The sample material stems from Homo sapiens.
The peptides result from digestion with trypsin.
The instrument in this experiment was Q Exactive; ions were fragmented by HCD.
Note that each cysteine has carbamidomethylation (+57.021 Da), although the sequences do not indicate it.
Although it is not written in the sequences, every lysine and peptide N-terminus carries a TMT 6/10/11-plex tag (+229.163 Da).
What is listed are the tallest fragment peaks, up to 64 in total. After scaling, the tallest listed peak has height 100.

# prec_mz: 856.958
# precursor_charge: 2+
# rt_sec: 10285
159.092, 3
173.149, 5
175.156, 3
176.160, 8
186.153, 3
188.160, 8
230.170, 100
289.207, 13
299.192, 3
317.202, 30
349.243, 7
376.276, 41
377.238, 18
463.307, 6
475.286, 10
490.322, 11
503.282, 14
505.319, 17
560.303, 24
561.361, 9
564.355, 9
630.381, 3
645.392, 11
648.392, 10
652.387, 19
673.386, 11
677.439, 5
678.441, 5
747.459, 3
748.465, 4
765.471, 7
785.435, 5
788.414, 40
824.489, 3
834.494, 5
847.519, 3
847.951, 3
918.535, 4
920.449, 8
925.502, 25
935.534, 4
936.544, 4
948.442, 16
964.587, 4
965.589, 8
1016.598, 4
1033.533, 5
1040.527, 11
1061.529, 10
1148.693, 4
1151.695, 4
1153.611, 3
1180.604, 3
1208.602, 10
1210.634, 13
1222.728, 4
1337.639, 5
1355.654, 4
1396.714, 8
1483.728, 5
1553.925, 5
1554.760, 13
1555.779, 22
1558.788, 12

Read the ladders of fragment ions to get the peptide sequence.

The neutral mass calculated from the precursor m/z 856.958 and charge 2+ is 1711.901 Da.

y series (read from the C-terminus; start 19.018, water plus a proton):
y1 376.276: +357.258 = K(+229.16)
y2 505.319: +129.043 = E
y3 652.387: +147.068 = F
y4 765.471: +113.084 = L/I
y5 925.502: +160.031 = C(+57.02)
y6 1040.527: +115.025 = D
y7 1153.611: +113.084 = L/I
y8 1210.634: +57.023 = G
y9 1396.714: +186.080 = W
Interval from the last y ion to the full peptide (MH+): 316.19 = S with the terminal +229.16

b series from the N-terminal end, starting value H+ (1.007):
b1 317.202: +316.195 = S with the terminal +229.16
b2 503.282: +186.080 = W
b3 560.303: +57.021 = G
b4 673.386: +113.083 = L/I
b5 788.414: +115.028 = D
b6 948.442: +160.028 = C(+57.02)
b7 1061.529: +113.087 = L/I
b8 1208.602: +147.073 = F
b9 1337.639: +129.037 = E
Going from the last b ion to the whole peptide (MH+ minus water): 357.26 = K(+229.16)

For the matched peptide, SWGIDCLFEK, the calculated mass is 1711.901 Da. Telling L from I takes more than these masses.

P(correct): 99%
Labelled peaks:
imm W 159.09
intact tag 230.17
a1 289.21
b1 317.20
y1 376.28
a2 475.29
b2 503.28
y2 505.32
b3 560.30
a4 645.39
y3 652.39
b4 673.39
y4-H2O 747.46
y4 765.47
b5 788.41
precursor-H2O++ 847.95
a6 920.45
y5 925.50
b6 948.44
a7 1033.53
y6 1040.53
b7 1061.53
y7 1153.61
a8 1180.60
b8 1208.60
y8 1210.63
b9 1337.64
y9 1396.71
Probably mixed in: FLASVSTVLTSK/2 at m/z 856.02, with y2 463.31, b2 490.32, b3 561.36, y3 564.36, b4 648.39, y4 677.44, b6 834.49, b7 935.53, y7 964.59